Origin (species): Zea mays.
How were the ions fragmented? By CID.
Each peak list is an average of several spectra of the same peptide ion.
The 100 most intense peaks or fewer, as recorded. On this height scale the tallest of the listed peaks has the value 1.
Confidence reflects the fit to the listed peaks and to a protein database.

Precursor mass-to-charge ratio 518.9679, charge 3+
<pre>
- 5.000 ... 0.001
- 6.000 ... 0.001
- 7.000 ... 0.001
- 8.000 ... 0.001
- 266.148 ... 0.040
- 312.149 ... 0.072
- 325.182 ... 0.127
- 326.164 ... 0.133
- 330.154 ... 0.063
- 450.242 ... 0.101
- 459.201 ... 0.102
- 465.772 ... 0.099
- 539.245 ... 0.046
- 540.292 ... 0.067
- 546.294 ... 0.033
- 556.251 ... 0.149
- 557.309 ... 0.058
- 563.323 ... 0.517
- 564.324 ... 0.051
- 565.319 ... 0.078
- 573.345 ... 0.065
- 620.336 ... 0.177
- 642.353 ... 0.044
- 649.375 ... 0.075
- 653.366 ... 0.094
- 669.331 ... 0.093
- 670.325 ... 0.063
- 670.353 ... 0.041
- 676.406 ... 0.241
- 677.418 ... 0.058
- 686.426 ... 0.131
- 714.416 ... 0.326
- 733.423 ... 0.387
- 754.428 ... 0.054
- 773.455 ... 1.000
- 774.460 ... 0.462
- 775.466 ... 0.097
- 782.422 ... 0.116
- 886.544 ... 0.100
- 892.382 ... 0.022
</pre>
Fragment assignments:
450.242 y3 +FQR
563.323 y4 +I
676.406 y5 +L
773.455 y6 +P
886.544 y7 +I
330.154 b3 +ETV
459.201 b4 +E
556.251 b5 +P
669.331 b6 +I
782.422 b7 +I
546.294 y4-17
312.149 b3-18
754.428 a7
326.164 int(VEP)
564.324 y4 isotope
670.325 b6 isotope
677.418 y5 isotope
774.460 y6 isotope
775.466 y6 2nd isotope
Top hit: ETVEPIIPLIFQR
How sure: 0.99
Elemental formula: C73H119N17O20
Intensity explained: 65%
Bonds covered: 8 of 12